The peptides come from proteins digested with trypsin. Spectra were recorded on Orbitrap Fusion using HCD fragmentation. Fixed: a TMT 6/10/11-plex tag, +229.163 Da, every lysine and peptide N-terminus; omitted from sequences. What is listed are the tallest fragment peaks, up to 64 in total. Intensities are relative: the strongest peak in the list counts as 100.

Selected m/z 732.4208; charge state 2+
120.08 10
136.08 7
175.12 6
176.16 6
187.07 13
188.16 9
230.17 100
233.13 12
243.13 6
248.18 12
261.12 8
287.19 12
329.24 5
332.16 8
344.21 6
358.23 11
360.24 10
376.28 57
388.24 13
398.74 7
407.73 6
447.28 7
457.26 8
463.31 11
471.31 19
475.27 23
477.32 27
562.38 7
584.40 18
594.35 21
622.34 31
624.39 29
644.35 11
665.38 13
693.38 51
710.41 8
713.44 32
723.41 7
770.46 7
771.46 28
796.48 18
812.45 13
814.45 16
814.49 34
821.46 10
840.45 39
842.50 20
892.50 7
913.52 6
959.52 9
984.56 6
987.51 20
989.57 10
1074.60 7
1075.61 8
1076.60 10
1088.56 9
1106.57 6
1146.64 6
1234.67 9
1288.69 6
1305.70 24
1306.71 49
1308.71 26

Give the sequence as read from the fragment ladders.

Neutral precursor mass: 1462.827 Da, from m/z 732.4208 at charge 2+.

y ladder, starting at 19.018 for water plus a proton, read from the C-terminus:
y1 376.28: +357.26 = K(+229.16)
y2 477.32: +101.04 = T
y3 624.39: +147.07 = F
y4 771.46: +147.07 = F
y5 842.50: +71.04 = A
y6 989.57: +147.07 = F
y7 1076.60: +87.03 = S
Delta (MH+ - last y): 387.23 = maybe A + S, or G + T, after taking off the terminal +229.16; order not shown

b ladder as read from the N-terminus, with a proton (1.007) as the base:
b1 287.19: +286.18 = G with the terminal +229.16
b2 388.24: +101.05 = T
b3 475.27: +87.03 = S
b4 622.34: +147.07 = F
b5 693.38: +71.04 = A
b6 840.45: +147.07 = F
b7 987.51: +147.06 = F
b8 1088.56: +101.05 = T
Beyond the last b ion, up to the whole peptide (MH+, less water): 357.26 = K(+229.16)

Matched to GTSFAFFTK, 1462.823 Da calc.

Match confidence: confident
Marked peaks:
mz,ion
120.08,Imm-F
230.17,cleaved tag
287.19,b_1
360.24,a_2
376.28,y_1
388.24,b_2
447.28,a_3
457.26,b_3-H2O
475.27,b_3
477.32,y_2
594.35,a_4
622.34,b_4
624.39,y_3
665.38,a_5
693.38,b_5
723.41,parent-H2O²⁺
771.46,y_4
812.45,a_6
840.45,b_6
842.50,y_5
959.52,a_7
987.51,b_7
989.57,y_6
1076.60,y_7
1088.56,b_8